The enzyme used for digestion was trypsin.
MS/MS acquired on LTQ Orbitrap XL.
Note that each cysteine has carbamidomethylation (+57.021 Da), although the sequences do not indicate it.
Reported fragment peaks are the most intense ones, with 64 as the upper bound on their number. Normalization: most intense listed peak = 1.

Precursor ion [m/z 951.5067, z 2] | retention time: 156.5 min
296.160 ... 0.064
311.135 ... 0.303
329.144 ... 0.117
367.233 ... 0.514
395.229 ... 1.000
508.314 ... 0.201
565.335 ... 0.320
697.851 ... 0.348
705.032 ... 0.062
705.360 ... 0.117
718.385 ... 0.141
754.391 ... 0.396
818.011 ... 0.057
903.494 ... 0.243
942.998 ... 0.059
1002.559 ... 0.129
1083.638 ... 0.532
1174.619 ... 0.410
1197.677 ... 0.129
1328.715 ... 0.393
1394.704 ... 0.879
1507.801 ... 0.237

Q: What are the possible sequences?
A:
#1 (pyro)-QALVIGYGDVGKGSAQSLR [fairly confident, 90%]

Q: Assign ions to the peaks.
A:
- b4, 395.229
- y14, 1394.704
- a4, 367.233
- y12, 1174.619
- y15²⁺, 754.391
- y14²⁺, 697.851
- b6, 565.335
- y9, 903.494
- y15, 1507.801
- b5, 508.314
- y7, 718.385
- y10, 1002.559
- internal GDVG, 329.144
- b3, 296.160
- p-NH3²⁺, 942.998

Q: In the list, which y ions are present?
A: y7, y9, y10, y12, y14 and y15.

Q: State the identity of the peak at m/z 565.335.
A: Assignment for m/z 565.335: b6, i.e. the first 6 residues (QALVIG), charge 1+.

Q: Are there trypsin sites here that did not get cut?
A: 1, located after K12.

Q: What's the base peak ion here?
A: The annotation at m/z 395.229 is b4, which stands for the first 4 residues (QALV), charge 1+.